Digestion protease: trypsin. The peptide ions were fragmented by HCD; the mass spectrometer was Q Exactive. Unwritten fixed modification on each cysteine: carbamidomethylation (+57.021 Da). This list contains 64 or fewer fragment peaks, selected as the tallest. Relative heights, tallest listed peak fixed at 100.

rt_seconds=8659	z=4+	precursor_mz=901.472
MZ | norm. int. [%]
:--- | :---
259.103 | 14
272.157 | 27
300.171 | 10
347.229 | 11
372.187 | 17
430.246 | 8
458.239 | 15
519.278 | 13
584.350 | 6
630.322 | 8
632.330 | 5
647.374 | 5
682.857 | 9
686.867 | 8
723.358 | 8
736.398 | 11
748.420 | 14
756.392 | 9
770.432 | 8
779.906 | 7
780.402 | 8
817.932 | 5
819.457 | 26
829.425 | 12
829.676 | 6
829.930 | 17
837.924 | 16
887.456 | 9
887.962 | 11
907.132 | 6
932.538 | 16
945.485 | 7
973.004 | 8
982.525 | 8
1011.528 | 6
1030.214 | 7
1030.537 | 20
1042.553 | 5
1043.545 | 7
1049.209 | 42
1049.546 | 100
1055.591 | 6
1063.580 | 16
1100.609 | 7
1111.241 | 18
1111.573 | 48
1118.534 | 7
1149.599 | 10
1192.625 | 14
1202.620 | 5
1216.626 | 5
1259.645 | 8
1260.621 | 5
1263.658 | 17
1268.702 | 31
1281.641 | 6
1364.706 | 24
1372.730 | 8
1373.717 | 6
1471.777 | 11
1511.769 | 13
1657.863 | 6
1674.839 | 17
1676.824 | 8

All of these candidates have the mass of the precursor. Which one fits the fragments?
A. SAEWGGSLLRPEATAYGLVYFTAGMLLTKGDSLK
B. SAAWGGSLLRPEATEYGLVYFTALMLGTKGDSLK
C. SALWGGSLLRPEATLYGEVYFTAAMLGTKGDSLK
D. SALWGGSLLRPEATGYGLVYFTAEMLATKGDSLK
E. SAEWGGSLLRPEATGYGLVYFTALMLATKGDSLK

SALWGGSLLRPEATGYGLVYFTAEMLATKGDSLK, choice D. For the b and y ions, the match counts are 4 for A, 5 for B, 11 for C, 23 for D and 9 for E.

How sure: 99%
Assignments: y30+++ iso1 (1049.546); b21-NH3++ (1111.573); y30+++ (1049.209); b3+ (272.157); y8+ (819.457); y13+ (1364.706); y31+++ (1111.241); y12+ (1263.658); y15+ (1674.839); y15++ (837.924); y9+ (932.538); y10+ (1063.580); b4+ (458.239); y11+ (1192.625); y7+ (748.420); y14+ (1511.769); y5+ (519.278); y3+ (347.229); y16++ iso1 (887.962); LW internal (300.171); y14++ (756.392); y16++ (887.456); y13++ (682.857); a4+ (430.246); y29+++ (1030.214); y24++ (1281.641); y12++ (632.330); y6+ (647.374)